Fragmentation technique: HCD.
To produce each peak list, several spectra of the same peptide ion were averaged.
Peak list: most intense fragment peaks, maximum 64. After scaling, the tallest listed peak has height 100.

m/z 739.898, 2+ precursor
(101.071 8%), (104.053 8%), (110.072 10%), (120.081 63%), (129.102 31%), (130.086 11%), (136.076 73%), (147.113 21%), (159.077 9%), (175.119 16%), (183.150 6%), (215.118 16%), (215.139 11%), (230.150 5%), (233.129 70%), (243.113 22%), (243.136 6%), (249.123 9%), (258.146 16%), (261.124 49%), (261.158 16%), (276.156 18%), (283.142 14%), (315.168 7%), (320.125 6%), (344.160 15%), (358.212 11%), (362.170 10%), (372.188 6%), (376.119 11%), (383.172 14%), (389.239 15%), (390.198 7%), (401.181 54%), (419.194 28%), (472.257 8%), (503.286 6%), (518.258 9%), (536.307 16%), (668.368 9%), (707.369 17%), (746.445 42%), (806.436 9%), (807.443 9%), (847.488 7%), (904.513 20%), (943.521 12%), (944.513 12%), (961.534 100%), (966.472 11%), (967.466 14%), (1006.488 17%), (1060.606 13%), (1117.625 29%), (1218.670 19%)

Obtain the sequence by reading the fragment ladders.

Converting the precursor at m/z 739.898 (2+) to neutral mass gives 1477.781 Da.

y series read C-terminus first; origin at water plus a proton (19.018):
y1 147.113: +128.095 = K
y2 276.156: +129.043 = E
y3 389.239: +113.083 = L/I
y4 536.307: +147.068 = F
y6 746.445: +210.138 = a gap (could be L/I + P, in either order)
y7 847.488: +101.043 = T
y8 904.513: +57.025 = G
y9 961.534: +57.021 = G
y10 1060.606: +99.072 = V
y11 1117.625: +57.019 = G
y12 1218.670: +101.045 = T
Remainder from the last y ion to MH+: 260.12 = a gap (could be L/I + M(+15.99), or P + Y, in either order)

b series, read from the N-terminus, beginning at a proton (1.007):
b2 261.124: +260.117 = a gap (could be L/I + M(+15.99), or P + Y, in either order)
b3 362.170: +101.046 = T
b4 419.194: +57.024 = G
b5 518.258: +99.064 = V

These singly charged ions give only part of the sequence: [260.117 Da]TGVGGT[210.138 Da]FLEK. Mass does not tell L from I, so L stands for either.

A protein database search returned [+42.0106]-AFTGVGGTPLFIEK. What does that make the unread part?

260.117: [+42.0106]-AF, 260.116 by calculation
210.138: PL, 210.137 by calculation
Peptide mass: 1477.782 Da (calculated).

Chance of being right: 0.99
Matched peaks:
  147.113 y1
  276.156 y2
  389.239 y3
  536.307 y4
  746.445 y6
  847.488 y7
  904.513 y8
  961.534 y9
  1060.606 y10
  1117.625 y11
  1218.670 y12
  261.124 b2
  362.170 b3
  419.194 b4
  518.258 b5
  129.102 y1-H2O
  130.086 y1-NH3
  258.146 y2-H2O
  944.513 y9-NH3
  243.113 b2-H2O
  344.160 b3-H2O
  401.181 b4-H2O
  233.129 a2
  159.077 internal-TG
  215.139 internal-IE-CO
  243.136 internal-IE
  249.123 internal-FT
  261.158 internal-LF
  315.168 internal-TGVG
  358.212 internal-PLF
  372.188 internal-FIE-H2O
  390.198 internal-FIE
  503.286 internal-LFIE
  120.081 Imm-F